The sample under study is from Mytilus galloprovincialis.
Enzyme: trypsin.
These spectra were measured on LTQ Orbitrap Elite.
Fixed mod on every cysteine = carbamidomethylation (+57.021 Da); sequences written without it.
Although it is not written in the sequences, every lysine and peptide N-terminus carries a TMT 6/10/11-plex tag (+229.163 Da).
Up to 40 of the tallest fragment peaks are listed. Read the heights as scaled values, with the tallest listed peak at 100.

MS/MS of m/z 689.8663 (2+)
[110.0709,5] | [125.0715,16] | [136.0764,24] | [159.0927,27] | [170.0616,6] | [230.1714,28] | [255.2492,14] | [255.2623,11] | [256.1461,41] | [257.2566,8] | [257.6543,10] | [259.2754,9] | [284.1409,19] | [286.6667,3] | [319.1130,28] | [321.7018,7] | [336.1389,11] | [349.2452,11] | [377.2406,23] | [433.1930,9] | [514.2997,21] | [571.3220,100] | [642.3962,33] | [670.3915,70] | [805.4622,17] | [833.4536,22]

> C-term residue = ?
M (methionine).

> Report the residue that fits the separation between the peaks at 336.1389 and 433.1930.
The observed gap, 97.0541, agrees with the residue mass of proline (P), 97.0528.

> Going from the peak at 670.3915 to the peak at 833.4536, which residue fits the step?
gap=163.0621; residue=tyrosine (Y); residue mass=163.0633

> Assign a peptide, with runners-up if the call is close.
FHGVYLPWM 0.99

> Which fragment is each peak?
immonium H = 110.07 | immonium Y = 136.08 | immonium W = 159.09 | cleaved tag = 230.17 | internal PW-CO = 256.15 | internal PW = 284.14 | y2 = 336.14 | a1 = 349.25 | b1 = 377.24 | y3 = 433.19 | b2 = 514.30 | b3 = 571.32 | a4 = 642.40 | b4 = 670.39 | a5 = 805.46 | b5 = 833.45

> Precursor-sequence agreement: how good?
Theoretical m/z = 689.8626, thus error = +5.4 ppm.

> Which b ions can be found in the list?
b1, b2, b3, b4 and b5.

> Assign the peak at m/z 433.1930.
m/z 433.1930 is identified as y3, representing the last 3 residues (PWM), charge 1+.

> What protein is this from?
Vitellogenin (MGAL_10B083961, A0A8B6F3S5), residues 2215 to 2223.